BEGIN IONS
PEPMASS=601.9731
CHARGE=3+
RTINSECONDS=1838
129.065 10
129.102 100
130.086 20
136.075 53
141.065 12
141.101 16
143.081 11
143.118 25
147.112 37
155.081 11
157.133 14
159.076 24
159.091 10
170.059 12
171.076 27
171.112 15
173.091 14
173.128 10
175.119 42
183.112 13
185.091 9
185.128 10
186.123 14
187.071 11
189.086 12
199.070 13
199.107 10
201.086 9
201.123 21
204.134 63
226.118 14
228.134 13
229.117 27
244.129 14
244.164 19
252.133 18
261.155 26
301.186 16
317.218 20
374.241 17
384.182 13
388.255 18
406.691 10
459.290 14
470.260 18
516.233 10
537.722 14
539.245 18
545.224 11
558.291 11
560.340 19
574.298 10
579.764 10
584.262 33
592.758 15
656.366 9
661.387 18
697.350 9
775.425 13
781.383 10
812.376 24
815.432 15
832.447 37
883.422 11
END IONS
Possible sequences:
  (+57.02)-EKTDALDAAGNTTAAIGK: 65%
  E(+57.02)KTDALDAAGNTTAAIGK: 15%
  EKTD(+57.02)ALDAAGNTTAAIGK: 5%
  anything else: 15%
Source protein: H(+)-exporting diphosphatase (PHATR_21183, B5Y460); Species: Phaeodactylum tricornutum; Observed mass: 1802.897 Da
Peak annotations, taking the likeliest candidate:
147.11,y1
204.13,y2
317.22,y3
388.26,y4
459.29,y5
560.34,y6
661.39,y7
775.43,y8
832.45,y9
187.07,b1
129.10,y1-H2O
130.09,y1-NH3
186.12,y2-H2O
815.43,y9-NH3
584.26,b5-H2O
697.35,b6-H2O
812.38,b7-H2O
406.69,b7-H2O++
883.42,b8-H2O
159.08,a1
226.12,int. TAA-H2O
244.13,int. TAA

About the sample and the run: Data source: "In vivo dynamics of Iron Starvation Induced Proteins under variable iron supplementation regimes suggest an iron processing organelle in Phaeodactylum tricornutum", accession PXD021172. Species sampled: Phaeodactylum tricornutum. Sample conditions: material: cells. The proteins were cleaved with trypsin. Mass spectrometer: Q Exactive Plus.